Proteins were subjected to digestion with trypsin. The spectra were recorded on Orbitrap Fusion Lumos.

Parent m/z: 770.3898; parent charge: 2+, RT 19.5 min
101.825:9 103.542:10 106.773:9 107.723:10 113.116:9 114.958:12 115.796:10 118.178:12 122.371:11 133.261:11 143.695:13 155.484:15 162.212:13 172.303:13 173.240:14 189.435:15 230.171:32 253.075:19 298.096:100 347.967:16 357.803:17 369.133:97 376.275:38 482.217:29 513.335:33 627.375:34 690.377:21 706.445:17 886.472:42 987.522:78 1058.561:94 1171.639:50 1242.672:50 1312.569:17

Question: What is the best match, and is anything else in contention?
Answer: C(cam)HALATC(cam)VNHK(tmt)
How sure: almost certain, 99%

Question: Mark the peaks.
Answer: 230.171 [intact tag] | 298.096 [b_2] | 369.133 [b_3] | 376.275 [y_1] | 482.217 [b_4] | 513.335 [y_2] | 627.375 [y_3] | 690.377 [y_10 2+] | 886.472 [y_5] | 987.522 [y_6] | 1058.561 [y_7] | 1171.639 [y_8] | 1242.672 [y_9]

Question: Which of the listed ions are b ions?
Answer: b2, b3 and b4.

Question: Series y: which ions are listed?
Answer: y1, y2, y3, y5, y6, y7, y8, y9 and y10.